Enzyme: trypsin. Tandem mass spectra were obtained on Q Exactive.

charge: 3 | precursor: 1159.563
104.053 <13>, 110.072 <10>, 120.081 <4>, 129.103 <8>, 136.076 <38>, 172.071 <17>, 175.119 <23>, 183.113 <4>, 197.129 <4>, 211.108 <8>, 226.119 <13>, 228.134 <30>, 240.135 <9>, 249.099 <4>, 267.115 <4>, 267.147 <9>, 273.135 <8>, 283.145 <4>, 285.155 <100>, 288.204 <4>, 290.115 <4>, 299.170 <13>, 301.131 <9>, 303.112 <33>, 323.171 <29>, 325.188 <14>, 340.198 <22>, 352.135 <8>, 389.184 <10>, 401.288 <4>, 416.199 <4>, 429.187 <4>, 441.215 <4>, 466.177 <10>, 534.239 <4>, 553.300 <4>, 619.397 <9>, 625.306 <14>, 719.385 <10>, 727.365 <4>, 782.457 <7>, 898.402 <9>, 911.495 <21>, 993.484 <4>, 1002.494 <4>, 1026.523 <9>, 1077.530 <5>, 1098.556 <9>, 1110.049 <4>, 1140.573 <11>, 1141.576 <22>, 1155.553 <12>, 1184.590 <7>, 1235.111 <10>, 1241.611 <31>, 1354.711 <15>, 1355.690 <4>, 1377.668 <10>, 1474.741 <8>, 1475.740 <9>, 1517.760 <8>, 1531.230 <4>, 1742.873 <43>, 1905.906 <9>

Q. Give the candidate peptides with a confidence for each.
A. INGMYGSLGDTPVQ[Deamidated]HYPQYISQDEYFALLR
Conf.: highly likely

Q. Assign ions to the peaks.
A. y1+ = 175.119, y2+ = 288.204, y3+ = 401.288, y5+ = 619.397, y6+ = 782.457, y7+ = 911.495, y8+ = 1026.523, y10+ = 1241.611, y11+ = 1354.711, y12+ = 1517.760, y14+ = 1742.873, y15+ = 1905.906, y19++ = 1184.590, y20++ = 1235.111, y23++ = 1377.668, y26++ = 1531.230, b2+ = 228.134, b3+ = 285.155, b4+ = 416.199, y17-H2O++ = 1077.530, b2-NH3+ = 211.108, b3-H2O+ = 267.147, internal-NG = 172.071, internal-PV = 197.129, internal-PQ = 226.119, internal-HY-CO = 273.135, internal-HY = 301.131, internal-NGM = 303.112, internal-GMY = 352.135, internal-YPQ = 389.184, internal-NGMY = 466.177, imm M = 104.053, imm H = 110.072, imm F = 120.081, imm Y = 136.076

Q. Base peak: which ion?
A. The peak at m/z 285.155 belongs to b3+, i.e. the first 3 residues (ING), charge 1+.

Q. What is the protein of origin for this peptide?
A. Trehalose-phosphatase (NCU05041, Q7RX47), residues 547 to 576.